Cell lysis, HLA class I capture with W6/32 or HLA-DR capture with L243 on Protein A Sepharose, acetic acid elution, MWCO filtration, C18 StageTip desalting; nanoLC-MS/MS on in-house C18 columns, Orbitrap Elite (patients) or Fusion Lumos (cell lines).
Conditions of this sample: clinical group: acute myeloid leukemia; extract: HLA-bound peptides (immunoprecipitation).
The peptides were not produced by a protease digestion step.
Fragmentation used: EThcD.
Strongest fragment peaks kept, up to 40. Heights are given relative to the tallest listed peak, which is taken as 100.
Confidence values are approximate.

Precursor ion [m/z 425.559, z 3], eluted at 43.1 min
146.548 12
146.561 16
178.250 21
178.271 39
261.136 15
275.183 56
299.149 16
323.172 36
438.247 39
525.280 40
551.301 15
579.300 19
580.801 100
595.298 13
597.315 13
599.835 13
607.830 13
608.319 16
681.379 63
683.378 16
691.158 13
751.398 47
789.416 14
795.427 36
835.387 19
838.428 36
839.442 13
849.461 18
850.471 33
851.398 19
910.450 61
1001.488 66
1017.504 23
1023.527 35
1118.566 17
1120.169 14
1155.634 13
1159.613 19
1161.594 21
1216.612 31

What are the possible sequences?
TRYSRNDLHL
Confidence: almost certain
Not ruled out: none in contention

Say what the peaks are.
c2+: 275.18
c3+: 438.25
c4+: 525.28
z9++: 579.30
c9++: 580.80
z5+: 595.30
c5+: 681.38
z6+: 751.40
c6+: 795.43
z7+: 838.43
z7+H+: 839.44
c7+: 910.45
z8+: 1001.49
y8+: 1017.50
c8+: 1023.53

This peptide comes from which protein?
Centrosomal protein of 97 kDa (CEP97, Q8IW35), residues 375 to 384.

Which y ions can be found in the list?
y8.

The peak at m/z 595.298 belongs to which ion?
m/z 595.298 is assigned as z5+, that is, the last 5 residues (NDLHL), charge 1+.

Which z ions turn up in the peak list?
z5, z6, z7, z8 and z9.